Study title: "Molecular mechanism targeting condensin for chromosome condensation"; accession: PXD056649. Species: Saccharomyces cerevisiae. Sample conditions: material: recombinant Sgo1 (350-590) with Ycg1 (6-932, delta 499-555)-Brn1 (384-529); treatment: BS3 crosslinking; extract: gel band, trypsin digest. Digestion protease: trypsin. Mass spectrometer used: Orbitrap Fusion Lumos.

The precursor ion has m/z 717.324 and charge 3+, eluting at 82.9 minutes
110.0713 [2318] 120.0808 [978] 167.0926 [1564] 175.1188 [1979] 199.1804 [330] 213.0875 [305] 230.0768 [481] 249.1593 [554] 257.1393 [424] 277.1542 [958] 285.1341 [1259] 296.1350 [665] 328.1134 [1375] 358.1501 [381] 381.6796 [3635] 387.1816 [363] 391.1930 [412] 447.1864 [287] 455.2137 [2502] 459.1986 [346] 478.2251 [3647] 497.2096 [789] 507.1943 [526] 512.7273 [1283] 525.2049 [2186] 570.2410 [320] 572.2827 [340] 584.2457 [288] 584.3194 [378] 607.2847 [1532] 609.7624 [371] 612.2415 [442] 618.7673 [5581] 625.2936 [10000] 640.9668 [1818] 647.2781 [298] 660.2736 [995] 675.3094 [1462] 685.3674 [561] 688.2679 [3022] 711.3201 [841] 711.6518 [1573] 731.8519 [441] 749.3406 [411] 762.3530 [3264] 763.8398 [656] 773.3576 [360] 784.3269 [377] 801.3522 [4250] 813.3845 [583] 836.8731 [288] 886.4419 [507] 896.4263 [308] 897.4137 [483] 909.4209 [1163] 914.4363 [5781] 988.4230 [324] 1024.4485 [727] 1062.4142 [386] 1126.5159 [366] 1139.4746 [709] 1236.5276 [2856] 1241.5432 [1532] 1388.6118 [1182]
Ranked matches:
  NDTH(cam)YLLPDDFHFSTDR (0.70)
Peak assignments:
110.0713 [2318][imm. H] 120.0808 [978][imm. F] 167.0926 [1564][?] 175.1188 [1979][y1] 199.1804 [330][?] 213.0875 [305][int(PD)] 230.0768 [481][b2] 249.1593 [554][int(YL-CO)] 257.1393 [424][int(FH-CO)] 277.1542 [958][int(YL)] 285.1341 [1259][int(FH)] 296.1350 [665][int(TH(cam))] 328.1134 [1375][int(PDD)] 358.1501 [381][int(H(cam)Y)] 381.6796 [3635][y6(2+)] 387.1816 [363][?] 391.1930 [412][y3] 447.1864 [287][?] 455.2137 [2502][y7(2+)] 459.1986 [346][int(TH(cam)Y)] 478.2251 [3647][y4] 497.2096 [789][a4] 507.1943 [526][b4-H2O] 512.7273 [1283][y8(2+)] 525.2049 [2186][b4] 570.2410 [320][y9(2+)] 572.2827 [340][int(TH(cam)YL)] 584.2457 [288][?] 584.3194 [378][int(H(cam)YLL)] 607.2847 [1532][y5-H2O] 609.7624 [371][y10-H2O(2+)] 612.2415 [442][int(PDDFH)] 618.7673 [5581][y10(2+)] 625.2936 [10000][y5] 640.9668 [1818][y15(3+)] 647.2781 [298][?] 660.2736 [995][a5] 675.3094 [1462][y11(2+)] 685.3674 [561][?] 688.2679 [3022][b5] 711.3201 [841][parent-H2O(3+)] 711.6518 [1573][parent-NH3(3+)] 731.8519 [441][y12(2+)] 749.3406 [411][?] 762.3530 [3264][y6] 763.8398 [656][?] 773.3576 [360][a6] 784.3269 [377][b6-NH3] 801.3522 [4250][b6] 813.3845 [583][y13(2+)] 836.8731 [288][b13(2+)] 886.4419 [507][a7] 896.4263 [308][b7-H2O] 897.4137 [483][b7-NH3] 909.4209 [1163][y7] 914.4363 [5781][b7] 988.4230 [324][b16(2+)] 1024.4485 [727][y8] 1062.4142 [386][?] 1126.5159 [366][b9] 1139.4746 [709][y9] 1236.5276 [2856][y10] 1241.5432 [1532][b10] 1388.6118 [1182][b11]